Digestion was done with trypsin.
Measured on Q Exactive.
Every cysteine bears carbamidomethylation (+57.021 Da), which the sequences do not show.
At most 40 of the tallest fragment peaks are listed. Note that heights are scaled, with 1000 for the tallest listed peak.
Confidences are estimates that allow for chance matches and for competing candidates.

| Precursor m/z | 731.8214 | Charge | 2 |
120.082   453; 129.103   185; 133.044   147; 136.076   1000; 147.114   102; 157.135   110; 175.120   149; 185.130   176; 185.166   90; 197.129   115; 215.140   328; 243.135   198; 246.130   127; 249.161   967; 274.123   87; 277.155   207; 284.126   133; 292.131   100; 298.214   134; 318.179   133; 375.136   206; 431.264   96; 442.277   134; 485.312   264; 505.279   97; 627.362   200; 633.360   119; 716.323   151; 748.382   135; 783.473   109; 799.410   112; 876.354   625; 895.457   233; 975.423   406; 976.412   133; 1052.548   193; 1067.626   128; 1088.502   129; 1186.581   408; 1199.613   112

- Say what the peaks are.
  120.082 immonium F, 133.044 immonium C(cam), 175.120 y1, 375.136 b3, 716.323 y5, 876.354 y6, 975.423 y7, 1088.502 y8

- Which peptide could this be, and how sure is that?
  VDCLVCSFCFR (prob. 99%)

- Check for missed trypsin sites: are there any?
  It has none.